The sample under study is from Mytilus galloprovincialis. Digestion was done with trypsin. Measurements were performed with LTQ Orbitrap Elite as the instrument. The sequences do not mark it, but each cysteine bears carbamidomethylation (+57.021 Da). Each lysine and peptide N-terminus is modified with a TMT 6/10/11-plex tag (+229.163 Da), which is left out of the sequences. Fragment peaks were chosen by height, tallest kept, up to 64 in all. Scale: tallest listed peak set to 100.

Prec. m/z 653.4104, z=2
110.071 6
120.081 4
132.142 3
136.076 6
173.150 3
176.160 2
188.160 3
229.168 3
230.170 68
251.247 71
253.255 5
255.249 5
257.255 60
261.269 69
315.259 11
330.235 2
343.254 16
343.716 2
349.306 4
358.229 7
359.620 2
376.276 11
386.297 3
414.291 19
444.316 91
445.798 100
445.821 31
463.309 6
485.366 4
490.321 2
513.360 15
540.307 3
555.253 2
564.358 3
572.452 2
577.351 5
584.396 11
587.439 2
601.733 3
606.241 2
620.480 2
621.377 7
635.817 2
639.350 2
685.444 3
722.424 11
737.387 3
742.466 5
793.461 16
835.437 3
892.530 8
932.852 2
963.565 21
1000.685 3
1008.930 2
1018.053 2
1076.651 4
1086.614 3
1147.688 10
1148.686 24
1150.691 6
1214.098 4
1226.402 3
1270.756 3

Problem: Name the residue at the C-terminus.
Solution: K = lysine.

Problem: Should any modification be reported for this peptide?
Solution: No modifications to list.

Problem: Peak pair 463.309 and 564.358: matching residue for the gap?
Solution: They sit 101.049 apart, and that matches threonine (T) (residue mass 101.048).

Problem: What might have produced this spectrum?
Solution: LAVATGTSK
Chance of being right: 99%
Next best: -

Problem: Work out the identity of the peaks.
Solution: 230.170 (cleaved tag), 315.259 (a1+), 343.254 (b1+), 376.276 (y1+), 386.297 (a2+), 414.291 (b2+), 463.309 (y2+), 485.366 (a3+), 513.360 (b3+), 564.358 (y3+), 584.396 (b4+), 621.377 (y4+), 685.444 (b5+), 722.424 (y5+), 742.466 (b6+), 793.461 (y6+), 892.530 (y7+), 963.565 (y8+)

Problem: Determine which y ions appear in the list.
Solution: y1, y2, y3, y4, y5, y6, y7 and y8.

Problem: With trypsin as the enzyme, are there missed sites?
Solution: There are none.